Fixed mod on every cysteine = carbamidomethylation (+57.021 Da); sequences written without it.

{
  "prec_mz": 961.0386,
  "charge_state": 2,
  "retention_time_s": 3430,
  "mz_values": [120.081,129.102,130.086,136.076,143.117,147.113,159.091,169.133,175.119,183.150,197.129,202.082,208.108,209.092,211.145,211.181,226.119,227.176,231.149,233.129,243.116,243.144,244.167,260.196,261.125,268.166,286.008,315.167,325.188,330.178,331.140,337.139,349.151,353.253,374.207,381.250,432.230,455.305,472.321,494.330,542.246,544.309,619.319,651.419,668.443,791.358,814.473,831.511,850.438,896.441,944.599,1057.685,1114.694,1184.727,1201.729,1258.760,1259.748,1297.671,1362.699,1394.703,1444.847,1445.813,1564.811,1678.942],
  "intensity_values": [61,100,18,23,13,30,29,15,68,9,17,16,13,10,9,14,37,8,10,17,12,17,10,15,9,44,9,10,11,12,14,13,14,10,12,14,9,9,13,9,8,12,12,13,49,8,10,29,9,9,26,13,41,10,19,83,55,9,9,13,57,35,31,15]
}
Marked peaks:
m/z 120.081: immonium F
m/z 136.076: immonium Y
m/z 159.091: immonium W
m/z 169.133: internal PV-CO
m/z 175.119: y1
m/z 197.129: internal PV
m/z 202.082: internal NS
m/z 226.119: b2-NH3
m/z 227.176: internal LL
m/z 233.129: internal YP-CO
m/z 243.144: b2
m/z 261.125: internal YP
m/z 268.166: internal PVA
m/z 315.167: internal GSGL
m/z 330.178: b3
m/z 331.140: internal WGS
m/z 349.151: internal NSF
m/z 374.207: internal LYP
m/z 381.250: internal PVAL
m/z 455.305: y4-NH3
m/z 472.321: y4
m/z 651.419: y6-NH3
m/z 668.443: y6
m/z 814.473: y7-NH3
m/z 831.511: y7
m/z 944.599: y8
m/z 1057.685: y9
m/z 1114.694: y10
m/z 1184.727: y11-NH3
m/z 1201.729: y11
m/z 1258.760: y12
m/z 1444.847: y13
m/z 1678.942: y15
Leading candidate: KNSFWGSGLLYPVALLR - confident
Modifications: none
Chemical formula: C92H141N23O22
Precursor error: +0.3 ppm
Matched intensity: 61%
Observed mass: 1920.063 Da

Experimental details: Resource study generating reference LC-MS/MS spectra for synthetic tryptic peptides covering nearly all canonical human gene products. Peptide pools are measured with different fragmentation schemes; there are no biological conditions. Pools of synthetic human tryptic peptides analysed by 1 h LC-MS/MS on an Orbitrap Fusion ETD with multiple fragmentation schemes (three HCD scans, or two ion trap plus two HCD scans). Experimental condition: run type: standard. Ions fragmented via HCD. No biological sample was used; the peptides were synthesised.